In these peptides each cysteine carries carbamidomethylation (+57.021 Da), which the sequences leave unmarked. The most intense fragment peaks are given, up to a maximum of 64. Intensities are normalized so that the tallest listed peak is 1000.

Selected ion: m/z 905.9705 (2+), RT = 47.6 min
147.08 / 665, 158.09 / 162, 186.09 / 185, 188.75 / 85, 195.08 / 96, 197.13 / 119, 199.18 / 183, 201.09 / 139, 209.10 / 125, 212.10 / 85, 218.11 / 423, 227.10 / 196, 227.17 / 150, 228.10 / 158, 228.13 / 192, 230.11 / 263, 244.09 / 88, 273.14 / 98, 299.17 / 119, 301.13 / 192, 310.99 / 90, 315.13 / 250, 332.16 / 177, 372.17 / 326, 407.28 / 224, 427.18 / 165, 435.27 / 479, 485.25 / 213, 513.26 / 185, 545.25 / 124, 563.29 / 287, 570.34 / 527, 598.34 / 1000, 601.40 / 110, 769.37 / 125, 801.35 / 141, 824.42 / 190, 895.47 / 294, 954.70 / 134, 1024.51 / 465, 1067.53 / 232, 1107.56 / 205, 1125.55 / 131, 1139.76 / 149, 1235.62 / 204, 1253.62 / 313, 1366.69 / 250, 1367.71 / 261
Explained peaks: y1 = 147.08, y2 = 218.11, y3 = 332.16, b2 = 227.17, b4 = 435.27, b5 = 598.34, b7 = 824.42, b8 = 895.47, b9 = 1024.51, b10 = 1125.55, b10^2 = 563.29, b11 = 1253.62, b12 = 1366.69, y2-NH3 = 201.09, y3-NH3 = 315.13, b10-H2O = 1107.56, b11-H2O = 1235.62, a2 = 199.18, a4 = 407.28, a5 = 570.34, int NA-CO = 158.09, int NA = 186.09, int AH = 209.10, int TQ-H2O = 212.10, int PE = 227.10, int IN = 228.13, int TQ = 230.11, int HY-CO = 273.14, int INA = 299.17, int HY = 301.13, int AHY = 372.17, int PEAE = 427.18, int LAHY = 485.25, b12 13C = 1367.71
Top candidate: ILAHYPEAETQLINAQ
Estimated probability: 99%
Alternative assignments: none
Calculated monoisotopic mass: 1809.9261 Da
Precursor error: +0.2 ppm
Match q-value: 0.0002
Protein: Fatty acid synthase subunit beta (MMYC01_208574, A0A175W241)
Location: 991-1006
Measured neutral mass: 1809.926 Da

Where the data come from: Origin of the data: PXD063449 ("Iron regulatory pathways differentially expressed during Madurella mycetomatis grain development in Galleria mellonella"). The analysed material came from Madurella mycetomatis. Sample details: strain: MM55; material: mycelia; treatment: iron limitation; time: 7 days; medium: iron-deplete yeast nitrogen base with glucose and glutamine, pH 6.5; extract: SDS lysate, FASP tryptic digest. The sample was digested using trypsin. MS2 spectra: HCD, acquired on Q Exactive.